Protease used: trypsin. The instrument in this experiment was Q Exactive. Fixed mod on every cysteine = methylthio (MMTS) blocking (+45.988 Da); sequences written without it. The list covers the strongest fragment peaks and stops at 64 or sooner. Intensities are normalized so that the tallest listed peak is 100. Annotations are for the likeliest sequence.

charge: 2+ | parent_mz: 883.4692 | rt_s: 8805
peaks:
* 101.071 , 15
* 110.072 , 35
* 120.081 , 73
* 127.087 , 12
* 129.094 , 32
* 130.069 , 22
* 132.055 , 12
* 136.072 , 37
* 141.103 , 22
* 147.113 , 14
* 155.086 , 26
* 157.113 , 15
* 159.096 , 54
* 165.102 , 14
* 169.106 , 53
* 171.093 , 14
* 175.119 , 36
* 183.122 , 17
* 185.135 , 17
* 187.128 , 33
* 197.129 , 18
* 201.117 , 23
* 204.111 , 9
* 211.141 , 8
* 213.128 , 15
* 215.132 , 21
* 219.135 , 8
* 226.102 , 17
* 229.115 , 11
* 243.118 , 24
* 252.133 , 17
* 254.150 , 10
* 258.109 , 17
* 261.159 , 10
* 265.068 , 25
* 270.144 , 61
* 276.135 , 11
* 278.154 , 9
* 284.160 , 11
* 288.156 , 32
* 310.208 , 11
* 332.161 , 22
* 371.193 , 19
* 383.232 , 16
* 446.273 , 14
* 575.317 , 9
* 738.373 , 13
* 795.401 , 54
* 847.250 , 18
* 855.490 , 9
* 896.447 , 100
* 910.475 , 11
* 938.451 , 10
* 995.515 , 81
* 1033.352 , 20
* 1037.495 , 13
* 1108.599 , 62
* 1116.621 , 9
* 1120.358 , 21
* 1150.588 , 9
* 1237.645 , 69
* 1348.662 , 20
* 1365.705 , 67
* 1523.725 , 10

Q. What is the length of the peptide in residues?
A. Number of residues: 16.

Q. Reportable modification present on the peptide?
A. The answer is no.

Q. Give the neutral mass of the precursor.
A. With 1.00728 as the proton mass, (m/z − 1.00728) × 2 = 1764.924 Da.

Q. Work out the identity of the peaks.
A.
m/z 175.119: y1
m/z 446.273: y4
m/z 575.317: y5
m/z 738.373: y6
m/z 795.401: y7
m/z 896.447: y8
m/z 995.515: y9
m/z 1108.599: y10
m/z 1237.645: y11
m/z 1365.705: y12
m/z 288.156: b3
m/z 1348.662: y12-NH3
m/z 270.144: b3-H2O
m/z 383.232: b4-H2O
m/z 371.193: IQE internal
m/z 101.071: immonium Q

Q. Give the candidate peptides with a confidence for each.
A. VSTIQELVTGYEASLR - 99%

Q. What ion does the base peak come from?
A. mz=896.447; ion=y8; description=the last 8 residues (TGYEASLR), charge 1+

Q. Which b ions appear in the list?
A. b3.